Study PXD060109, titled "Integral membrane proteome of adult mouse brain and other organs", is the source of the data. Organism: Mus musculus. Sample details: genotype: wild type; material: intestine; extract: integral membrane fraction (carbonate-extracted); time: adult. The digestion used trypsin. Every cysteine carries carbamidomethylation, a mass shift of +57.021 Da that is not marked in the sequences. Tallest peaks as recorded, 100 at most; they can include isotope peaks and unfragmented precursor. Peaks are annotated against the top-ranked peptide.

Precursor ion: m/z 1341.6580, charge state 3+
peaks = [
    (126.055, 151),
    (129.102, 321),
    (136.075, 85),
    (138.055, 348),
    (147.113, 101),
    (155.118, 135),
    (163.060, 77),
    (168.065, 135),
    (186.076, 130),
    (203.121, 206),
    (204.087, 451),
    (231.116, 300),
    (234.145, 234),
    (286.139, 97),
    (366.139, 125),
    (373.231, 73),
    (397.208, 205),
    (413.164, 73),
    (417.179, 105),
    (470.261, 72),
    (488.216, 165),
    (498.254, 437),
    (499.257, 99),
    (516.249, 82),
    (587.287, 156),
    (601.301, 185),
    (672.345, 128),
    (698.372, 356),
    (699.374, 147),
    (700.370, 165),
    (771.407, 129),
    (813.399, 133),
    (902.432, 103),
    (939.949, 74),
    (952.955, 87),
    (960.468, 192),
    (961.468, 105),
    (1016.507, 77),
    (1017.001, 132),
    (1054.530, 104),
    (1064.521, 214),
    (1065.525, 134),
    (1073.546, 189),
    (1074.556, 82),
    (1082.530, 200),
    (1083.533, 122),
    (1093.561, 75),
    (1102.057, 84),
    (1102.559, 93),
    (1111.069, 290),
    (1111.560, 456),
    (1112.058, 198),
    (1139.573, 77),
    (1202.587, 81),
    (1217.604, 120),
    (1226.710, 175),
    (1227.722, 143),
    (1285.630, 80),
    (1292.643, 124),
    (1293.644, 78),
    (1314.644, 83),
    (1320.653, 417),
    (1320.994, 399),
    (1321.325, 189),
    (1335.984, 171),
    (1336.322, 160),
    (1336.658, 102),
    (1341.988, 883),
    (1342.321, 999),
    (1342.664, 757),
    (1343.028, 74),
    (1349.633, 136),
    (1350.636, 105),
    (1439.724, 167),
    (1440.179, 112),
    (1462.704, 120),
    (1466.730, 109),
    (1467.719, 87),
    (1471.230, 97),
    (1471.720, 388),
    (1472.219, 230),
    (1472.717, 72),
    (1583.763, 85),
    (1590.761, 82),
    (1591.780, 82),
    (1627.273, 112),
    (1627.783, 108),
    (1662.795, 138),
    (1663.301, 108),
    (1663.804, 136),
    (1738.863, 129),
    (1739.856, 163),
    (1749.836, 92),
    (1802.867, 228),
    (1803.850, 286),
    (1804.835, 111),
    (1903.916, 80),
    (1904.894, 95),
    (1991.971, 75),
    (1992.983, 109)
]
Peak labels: y(1) at 147.113 | y(2) at 234.145 | y(3) at 397.208 | y(4) at 498.254 | y(6) at 698.372 | y(7) at 813.399 | y(8) at 960.468 | y(9) at 1073.546 | y(10) at 1202.587 | y(11) at 1349.633 | y(12) at 1462.704 | y(13) at 1590.761 | y(15) at 1802.867 | y(16) at 1903.916 | y(17) 2+ at 1016.507 | y(26) 2+ at 1471.230 | b(2) at 231.116 | b(5) at 516.249 | b(6) at 587.287 | b(7) at 700.370 | b(8) at 771.407 | b(11) at 1082.530 | b(15) at 1466.730 | b(18) at 1749.836 | b(19) 2+ at 939.949 | b(20) at 1991.971 | b(22) 2+ at 1111.069 | y(1)-H2O at 129.102 | y(11)-CH4SO at 1285.630 | y(15)-CH4SO at 1738.863 | b(11)-H2O at 1064.521 | b(22)-H2O 2+ at 1102.057 | a(2) at 203.121 | a(11) at 1054.530 | precursor-NH3 3+ at 1335.984 | internal-AVD at 286.139 | internal-PADE at 413.164 | internal-MAVD at 417.179 | Imm-Y at 136.075 | y(4) isotope at 499.257 | y(6) isotope at 699.374 | y(8) isotope at 961.468 | y(17) 2+ isotope at 1017.001 | b(11)-H2O isotope at 1065.525 | y(9) isotope at 1074.556 | b(11) isotope at 1083.533 | b(22)-H2O 2+ isotope at 1102.559 | precursor-NH3 3+ isotope at 1336.322 | precursor-NH3 3+ 2nd isotope at 1336.658 | y(11) isotope at 1350.636 | y(15)-CH4SO isotope at 1739.856 | b(20) isotope at 1992.983
Top candidate: VMAVDALASSHPLSSPADEIKTPDQIM[Oxidation]ELFDSITYSK
Match probability: 99%
Mods: oxidation on M27
Monoisotopic mass: 4021.9541 Da
Intensity explained: 43%
Measured neutral mass: 4021.952 Da
Order not shown by the fragments: V1-M2, A3-D5, S9-H11, P12-S15, P16-D18, P23-D24, S32-I33